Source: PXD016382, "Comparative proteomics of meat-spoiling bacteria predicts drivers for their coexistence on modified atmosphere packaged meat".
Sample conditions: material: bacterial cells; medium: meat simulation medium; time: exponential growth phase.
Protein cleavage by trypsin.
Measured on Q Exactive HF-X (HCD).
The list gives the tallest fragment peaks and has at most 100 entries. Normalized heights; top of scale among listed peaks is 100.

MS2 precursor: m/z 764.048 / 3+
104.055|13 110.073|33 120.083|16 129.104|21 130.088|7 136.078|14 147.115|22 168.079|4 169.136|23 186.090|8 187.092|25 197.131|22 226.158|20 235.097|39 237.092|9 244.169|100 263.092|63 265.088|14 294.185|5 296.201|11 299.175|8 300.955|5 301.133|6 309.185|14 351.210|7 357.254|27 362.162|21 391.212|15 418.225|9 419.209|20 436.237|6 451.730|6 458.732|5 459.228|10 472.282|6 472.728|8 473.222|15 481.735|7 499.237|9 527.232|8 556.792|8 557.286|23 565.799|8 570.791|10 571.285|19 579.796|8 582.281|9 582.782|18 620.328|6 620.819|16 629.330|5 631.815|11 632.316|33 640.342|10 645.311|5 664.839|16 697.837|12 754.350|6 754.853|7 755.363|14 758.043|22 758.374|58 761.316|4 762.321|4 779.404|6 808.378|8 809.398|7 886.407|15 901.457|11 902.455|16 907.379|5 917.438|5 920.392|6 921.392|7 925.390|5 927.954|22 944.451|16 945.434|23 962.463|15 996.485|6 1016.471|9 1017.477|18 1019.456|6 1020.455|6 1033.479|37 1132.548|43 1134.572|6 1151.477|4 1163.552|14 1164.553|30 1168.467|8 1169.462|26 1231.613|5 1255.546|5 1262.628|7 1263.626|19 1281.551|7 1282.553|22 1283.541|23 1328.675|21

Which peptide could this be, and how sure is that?
QGIHPEYHPVVFMDSTTGFK
Probability: 0.99

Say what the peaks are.
104.06 (Imm-M), 110.07 (Imm-H), 120.08 (Imm-F), 129.10 (y1-H2O), 130.09 (y1-NH3), 136.08 (Imm-Y), 147.12 (y1), 168.08 (b2-H2O), 169.14 (internal PV-CO), 186.09 (b2), 197.13 (internal PV), 294.19 (y2), 296.20 (internal PVV), 299.18 (b3), 301.13 (internal YH), 351.21 (y3), 418.23 (b4-H2O), 419.21 (b4-NH3), 436.24 (b4), 472.73 (b8-H2O^2), 473.22 (b8-NH3^2), 481.74 (b8^2), 527.23 (internal HPEY), 570.79 (b10-H2O^2), 571.29 (b10-NH3^2), 579.80 (b10^2), 620.33 (b11-H2O^2), 620.82 (b11-NH3^2), 629.33 (b11^2), 640.34 (y6), 645.31 (b6-NH3), 664.84 (y12^2), 755.36 (y7), 758.04 (precursor-H2O^3), 758.37 (precursor-NH3^3), 808.38 (b7-NH3), 886.41 (y8), 927.95 (y16^2), 944.45 (b8-H2O), 945.43 (b8-NH3), 962.46 (b8), 996.49 (y17^2), 1033.48 (y9), 1132.55 (y10), 1231.61 (y11), 1328.68 (y12)

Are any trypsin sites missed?
No missed sites.

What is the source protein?
Large ribosomal subunit protein bL31B (rpmE2, A0A2R7ZVL2, Carnobacterium divergens), residues 3 to 22.

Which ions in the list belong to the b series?
b2, b3, b4, b8, b10 and b11.